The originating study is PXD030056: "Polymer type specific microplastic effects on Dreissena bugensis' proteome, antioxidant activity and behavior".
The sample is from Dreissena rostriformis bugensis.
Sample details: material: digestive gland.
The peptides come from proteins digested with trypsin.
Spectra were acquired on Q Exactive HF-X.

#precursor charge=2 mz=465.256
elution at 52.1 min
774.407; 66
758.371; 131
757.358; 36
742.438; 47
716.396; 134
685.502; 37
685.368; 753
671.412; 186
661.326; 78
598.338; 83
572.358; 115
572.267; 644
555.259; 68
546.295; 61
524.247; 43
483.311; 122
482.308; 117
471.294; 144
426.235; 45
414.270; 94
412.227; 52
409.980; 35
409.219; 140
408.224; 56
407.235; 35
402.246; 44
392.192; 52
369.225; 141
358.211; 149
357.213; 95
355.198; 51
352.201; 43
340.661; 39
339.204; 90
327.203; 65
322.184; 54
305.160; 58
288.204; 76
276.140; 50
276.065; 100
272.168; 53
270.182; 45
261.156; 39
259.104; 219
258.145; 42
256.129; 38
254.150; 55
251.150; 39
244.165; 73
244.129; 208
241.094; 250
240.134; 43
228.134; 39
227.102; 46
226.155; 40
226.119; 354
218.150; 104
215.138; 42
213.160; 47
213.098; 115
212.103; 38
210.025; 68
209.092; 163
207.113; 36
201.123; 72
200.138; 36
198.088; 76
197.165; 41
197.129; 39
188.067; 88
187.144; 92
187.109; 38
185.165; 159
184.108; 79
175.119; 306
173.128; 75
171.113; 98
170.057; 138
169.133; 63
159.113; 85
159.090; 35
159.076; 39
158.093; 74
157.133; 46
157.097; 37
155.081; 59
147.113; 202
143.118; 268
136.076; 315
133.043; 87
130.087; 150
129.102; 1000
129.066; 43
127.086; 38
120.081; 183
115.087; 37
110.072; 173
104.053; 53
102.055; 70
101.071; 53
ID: (carb)-GSAVTGPVAK (0.85); or other (0.15)
Molecular formula: C39H68N12O14; Explained intensity: 25%; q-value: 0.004; Protein match: Large ribosomal subunit protein uL14 (DPMN_058210, A0A9D4C1P8); Location: 114-123; Observed mass: 928.497 Da
Fragment matches: y1-H2O at 129.102; y1-NH3 at 130.087; y1 at 147.113; b2-H2O at 170.057; b2 at 188.067; y2-H2O at 200.138; y2-NH3 at 201.123; y2 at 218.150; b3-H2O at 241.094; b3 at 259.104; y7-H2O++ at 327.203; y4 at 414.270; y5 at 471.294; y7 at 671.412